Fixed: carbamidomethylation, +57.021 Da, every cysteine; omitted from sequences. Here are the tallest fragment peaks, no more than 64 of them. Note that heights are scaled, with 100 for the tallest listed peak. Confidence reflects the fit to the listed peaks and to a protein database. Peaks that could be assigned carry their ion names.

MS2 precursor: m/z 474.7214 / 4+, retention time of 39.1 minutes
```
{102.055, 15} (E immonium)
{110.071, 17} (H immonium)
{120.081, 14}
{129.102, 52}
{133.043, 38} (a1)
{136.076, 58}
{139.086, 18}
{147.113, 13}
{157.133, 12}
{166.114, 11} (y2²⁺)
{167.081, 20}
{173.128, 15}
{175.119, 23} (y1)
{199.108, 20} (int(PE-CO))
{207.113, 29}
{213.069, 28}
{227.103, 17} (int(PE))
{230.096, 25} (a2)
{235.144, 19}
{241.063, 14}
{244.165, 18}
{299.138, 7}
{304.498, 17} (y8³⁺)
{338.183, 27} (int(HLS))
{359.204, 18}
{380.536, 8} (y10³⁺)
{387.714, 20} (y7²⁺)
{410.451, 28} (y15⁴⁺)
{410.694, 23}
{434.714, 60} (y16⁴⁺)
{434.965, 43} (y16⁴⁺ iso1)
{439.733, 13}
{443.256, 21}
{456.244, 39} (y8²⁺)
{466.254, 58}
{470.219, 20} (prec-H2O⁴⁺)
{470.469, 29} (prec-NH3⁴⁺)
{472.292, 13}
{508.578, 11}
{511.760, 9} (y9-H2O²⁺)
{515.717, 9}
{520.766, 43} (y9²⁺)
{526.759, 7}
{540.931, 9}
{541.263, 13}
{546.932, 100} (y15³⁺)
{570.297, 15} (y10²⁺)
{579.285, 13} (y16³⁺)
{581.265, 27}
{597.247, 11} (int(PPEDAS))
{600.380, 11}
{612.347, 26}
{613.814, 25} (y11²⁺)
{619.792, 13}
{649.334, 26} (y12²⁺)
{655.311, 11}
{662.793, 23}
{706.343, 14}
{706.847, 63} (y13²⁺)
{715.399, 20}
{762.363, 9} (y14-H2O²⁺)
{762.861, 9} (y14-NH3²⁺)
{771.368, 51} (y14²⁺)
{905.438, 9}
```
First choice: CPPEDASVEHLSGGERR
Match confidence: very high, 99%
Not ruled out: none
Mods: only the fixed ones; Chemical formula: C76H122N26O29S; Precursor mass error: -1.4 ppm; Share of listed intensity explained: 56%; Backbone bonds with an ion: 12 of 16; Protein: Energy-dependent translational throttle protein EttA (ettA, A0A6N2RKV7); Precursor neutral mass: 1894.856 Da; Order taken from the database: L11-E15

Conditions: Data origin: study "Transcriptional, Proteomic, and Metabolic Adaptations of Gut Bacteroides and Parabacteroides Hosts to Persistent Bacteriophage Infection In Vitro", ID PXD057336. The proteins underwent trypsin digestion. Fragment spectra were generated by HCD and measured on Orbitrap Exploris 480.